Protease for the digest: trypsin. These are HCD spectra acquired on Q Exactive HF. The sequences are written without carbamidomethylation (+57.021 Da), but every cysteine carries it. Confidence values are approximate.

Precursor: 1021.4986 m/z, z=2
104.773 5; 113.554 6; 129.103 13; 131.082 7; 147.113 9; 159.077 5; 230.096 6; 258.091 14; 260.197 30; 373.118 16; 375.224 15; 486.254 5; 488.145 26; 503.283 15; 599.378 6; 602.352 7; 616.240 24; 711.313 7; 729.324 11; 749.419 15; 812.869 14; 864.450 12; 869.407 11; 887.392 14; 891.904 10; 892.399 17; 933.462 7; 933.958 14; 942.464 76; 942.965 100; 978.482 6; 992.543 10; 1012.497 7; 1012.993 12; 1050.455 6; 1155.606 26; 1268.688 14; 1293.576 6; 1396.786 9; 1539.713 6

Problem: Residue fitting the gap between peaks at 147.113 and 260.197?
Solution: The difference is 113.084, which corresponds to leucine or isoleucine (L/I), residue mass 113.084.

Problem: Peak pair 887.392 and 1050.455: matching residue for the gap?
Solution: Peak-to-peak difference 163.063; matches tyrosine (Y), residue mass 163.063.

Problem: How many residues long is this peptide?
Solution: 17 residues in total.

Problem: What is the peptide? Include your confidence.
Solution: SAPCDDKIYKDFVQDLK - near certain, 99%

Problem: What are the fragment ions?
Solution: y1 147.113 | y2 260.197 | y3 375.224 | y4 503.283 | y5 602.352 | y6 749.419 | y7 864.450 | y8 992.543 | y9 1155.606 | y10 1268.688 | y11 1396.786 | y15^2 942.464 | b2 159.077 | b8 887.392 | b9 1050.455 | b11 1293.576 | b13 1539.713 | b15^2 891.904 | y1-H2O 129.103 | y4-NH3 486.254 | y15-H2O^2 933.462 | y15-NH3^2 933.958 | a2 131.082 | parent-H2O^2 1012.497 | parent-NH3^2 1012.993 | PC-CO internal 230.096 | PC internal 258.091 | PCD internal 373.118 | PCDD internal 488.145 | PCDDK internal 616.240 | PCDDKI internal 729.324 | b15^2+i 892.399 | y15^2+i 942.965

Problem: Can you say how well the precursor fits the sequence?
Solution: Against the calculated m/z of 1021.4986, the error is 0.0 ppm.